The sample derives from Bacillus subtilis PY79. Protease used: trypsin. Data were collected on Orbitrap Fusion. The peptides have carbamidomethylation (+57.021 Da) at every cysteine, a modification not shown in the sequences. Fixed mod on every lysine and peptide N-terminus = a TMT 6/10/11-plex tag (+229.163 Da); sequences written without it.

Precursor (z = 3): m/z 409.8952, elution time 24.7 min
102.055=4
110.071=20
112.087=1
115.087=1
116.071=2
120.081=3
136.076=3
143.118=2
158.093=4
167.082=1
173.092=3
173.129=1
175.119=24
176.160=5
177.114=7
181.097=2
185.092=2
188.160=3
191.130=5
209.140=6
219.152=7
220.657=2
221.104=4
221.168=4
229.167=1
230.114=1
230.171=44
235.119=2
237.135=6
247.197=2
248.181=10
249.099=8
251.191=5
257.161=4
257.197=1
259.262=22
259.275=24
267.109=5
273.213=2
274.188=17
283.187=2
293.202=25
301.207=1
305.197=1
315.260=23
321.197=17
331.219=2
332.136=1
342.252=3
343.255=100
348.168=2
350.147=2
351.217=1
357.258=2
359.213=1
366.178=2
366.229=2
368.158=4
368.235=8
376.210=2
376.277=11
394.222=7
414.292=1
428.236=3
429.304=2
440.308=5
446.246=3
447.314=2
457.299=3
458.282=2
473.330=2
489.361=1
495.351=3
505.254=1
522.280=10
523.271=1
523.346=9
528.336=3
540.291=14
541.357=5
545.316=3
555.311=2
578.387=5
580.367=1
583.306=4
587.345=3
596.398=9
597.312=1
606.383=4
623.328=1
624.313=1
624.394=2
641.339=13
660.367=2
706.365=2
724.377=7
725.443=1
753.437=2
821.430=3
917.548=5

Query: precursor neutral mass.
Result 1226.664 Da; calc: (m/z − 1.00728) × 3.

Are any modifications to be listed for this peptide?
Yes, the peptide has oxidation on M3.

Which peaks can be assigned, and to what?
y1 +R at 175.12; y2 +V at 274.19; y4 +EH at 540.29; y5 +T at 641.34; b1 +L at 343.26; b2 +P at 440.31; b3 +M[Oxidation] at 587.35; y1-17 at 158.09; y2-17 at 257.16; y3-17 at 394.22; y4-18 at 522.28; y5-18 at 623.33; y5-17 at 624.31; y6-64 at 724.38; y7-64 at 821.43; b3-64 at 523.35; b4-64 at 624.39; b5-64 at 753.44; a1 at 315.26; internal EHV-18 at 348.17; internal TEH-18 at 350.15; internal EHV at 366.18; internal TEH at 368.16; immonium E at 102.06; immonium H at 110.07; immonium R-17 at 112.09; cleaved tag at 230.17

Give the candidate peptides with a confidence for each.
- LPM[Oxidation]TEHVR (0.99)

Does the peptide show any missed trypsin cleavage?
Missed sites: 0.

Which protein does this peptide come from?
Putative tRNA (cytidine(34)-2'-O)-methyltransferase (cspR, O31590), residues 128 to 135.

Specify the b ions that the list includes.
b1, b2 and b3.